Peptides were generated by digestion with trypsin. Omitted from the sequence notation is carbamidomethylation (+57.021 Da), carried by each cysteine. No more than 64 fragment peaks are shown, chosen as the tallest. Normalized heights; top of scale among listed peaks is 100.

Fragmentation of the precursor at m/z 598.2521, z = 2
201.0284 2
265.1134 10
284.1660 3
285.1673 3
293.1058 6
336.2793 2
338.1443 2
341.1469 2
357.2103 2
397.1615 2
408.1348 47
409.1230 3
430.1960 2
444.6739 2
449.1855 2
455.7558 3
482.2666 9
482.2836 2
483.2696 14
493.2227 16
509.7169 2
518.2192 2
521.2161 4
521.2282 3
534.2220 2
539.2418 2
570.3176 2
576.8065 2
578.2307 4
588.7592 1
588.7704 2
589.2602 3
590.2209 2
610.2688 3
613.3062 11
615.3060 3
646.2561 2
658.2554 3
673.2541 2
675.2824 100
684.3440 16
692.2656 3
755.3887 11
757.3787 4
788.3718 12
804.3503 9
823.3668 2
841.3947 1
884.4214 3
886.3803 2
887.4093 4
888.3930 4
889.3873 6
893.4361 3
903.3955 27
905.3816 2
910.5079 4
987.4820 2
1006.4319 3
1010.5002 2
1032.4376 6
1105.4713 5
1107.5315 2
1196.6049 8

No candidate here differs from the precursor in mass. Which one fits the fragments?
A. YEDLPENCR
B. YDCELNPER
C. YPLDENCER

A. Tally of matched b and y ions: 9 for A, 2 for B and 2 for C.

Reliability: 99%
Ions assigned:
449.1855 → y3
578.2307 → y4
675.2824 → y5
338.1443 → y5++
788.3718 → y6
903.3955 → y7
1032.4376 → y8
293.1058 → b2
408.1348 → b3
521.2282 → b4
658.2554 → y5-NH3
886.3803 → y7-NH3
265.1134 → a2
493.2227 → a4
589.2602 → parent-H2O++
Probably co-isolated: TGCDKEITEAAMPTHK (3+, m/z 596.94): y4 482.2666, y5 613.3062, y6 684.3440, b7 804.3503, y8 884.4214, b10 1105.4713